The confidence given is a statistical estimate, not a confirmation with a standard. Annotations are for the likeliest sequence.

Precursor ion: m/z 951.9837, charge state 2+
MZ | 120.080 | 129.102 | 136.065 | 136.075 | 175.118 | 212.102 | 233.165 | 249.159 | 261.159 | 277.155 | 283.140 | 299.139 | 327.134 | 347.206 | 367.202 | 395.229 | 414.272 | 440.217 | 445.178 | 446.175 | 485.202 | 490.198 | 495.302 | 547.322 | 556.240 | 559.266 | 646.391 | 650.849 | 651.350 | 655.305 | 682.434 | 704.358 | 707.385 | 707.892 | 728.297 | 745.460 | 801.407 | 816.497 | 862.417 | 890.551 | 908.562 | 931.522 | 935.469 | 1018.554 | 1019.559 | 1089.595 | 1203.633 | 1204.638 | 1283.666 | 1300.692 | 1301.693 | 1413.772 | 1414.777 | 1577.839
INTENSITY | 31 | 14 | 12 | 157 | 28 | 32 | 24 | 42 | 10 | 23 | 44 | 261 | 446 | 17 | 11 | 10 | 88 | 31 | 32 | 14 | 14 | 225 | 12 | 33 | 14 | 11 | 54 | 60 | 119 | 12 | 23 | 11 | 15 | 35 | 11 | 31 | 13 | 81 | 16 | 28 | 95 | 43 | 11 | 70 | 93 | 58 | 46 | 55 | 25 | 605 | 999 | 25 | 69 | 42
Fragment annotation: 175.118 is y1, 347.206 is y3, 547.322 is y5, 646.391 is y6, 745.460 is y7, 816.497 is y8, 931.522 is y9, 1018.554 is y10, 1089.595 is y11, 1203.633 is y12, 1300.692 is y13, 650.849 is y13++, 1413.772 is y14, 707.385 is y14++, 327.134 is b2, 490.198 is b3, 1283.666 is y13-NH3, 299.139 is a2, 212.102 is PN internal, 249.159 is YL-CO internal, 277.155 is YL internal, 283.140 is PNA internal, 440.217 is YYL internal, 485.202 is PNASD internal, 556.240 is PNASDA internal, 136.075 is immonium Y, 1204.638 is y12 M+1
Putative peptide: YYYLPNASDAVVSLATR
Estimated confidence: confident, 99%
Alternatives: -
Chemical formula: C87H131N21O27; Theoretical neutral mass: 1901.9523 Da; Mass error: +0.3 ppm; Explained intensity: 58%; Bond coverage: 13 of 16; Species: Pisum sativum; Measured neutral mass: 1901.953 Da; Residues whose order the peaks leave open: S13-L14, A15-T16

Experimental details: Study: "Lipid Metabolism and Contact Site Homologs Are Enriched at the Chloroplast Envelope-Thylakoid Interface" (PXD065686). The sample was sourced from Lathyrus oleraceus. Conditions of this sample: material: chloroplast membrane fraction; extract: sucrose gradient membrane fraction, in-gel tryptic digest. Digest: trypsin. MS used: Orbitrap Eclipse.